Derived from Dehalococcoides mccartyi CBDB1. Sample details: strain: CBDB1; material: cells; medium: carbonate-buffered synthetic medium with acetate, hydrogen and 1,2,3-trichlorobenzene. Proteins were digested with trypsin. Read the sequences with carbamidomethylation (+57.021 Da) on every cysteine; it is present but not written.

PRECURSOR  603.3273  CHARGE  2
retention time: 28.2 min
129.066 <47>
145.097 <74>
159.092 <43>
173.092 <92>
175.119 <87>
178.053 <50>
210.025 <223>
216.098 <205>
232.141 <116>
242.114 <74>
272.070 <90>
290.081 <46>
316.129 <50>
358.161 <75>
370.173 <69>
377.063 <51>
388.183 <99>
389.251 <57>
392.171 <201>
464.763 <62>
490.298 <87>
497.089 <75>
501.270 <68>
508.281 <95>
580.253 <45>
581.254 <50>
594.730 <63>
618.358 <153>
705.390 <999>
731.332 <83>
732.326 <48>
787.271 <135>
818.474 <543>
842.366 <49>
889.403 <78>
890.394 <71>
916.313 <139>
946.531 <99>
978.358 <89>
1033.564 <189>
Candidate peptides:
  ATSQISQTTLR (99%)
PTMs: none; Elemental formula: C49H88N16O19; Mass error: -0.9 ppm; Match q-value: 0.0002; From protein: SPFH domain protein (cbdbA831, A0A916KMH1); Location: 112-122
Identified fragments: a2 = 145.097, b2 = 173.092, y1 = 175.119, int. SQ = 216.098, b3-H2O = 242.114, b4-H2O = 370.173, b4 = 388.183, y3 = 389.251, y8-H2O^2 = 464.763, y4 = 490.298, b5 = 501.270, y9-H2O^2 = 508.281, y5 = 618.358, y6 = 705.390, y7 = 818.474, y8 = 946.531, y9 = 1033.564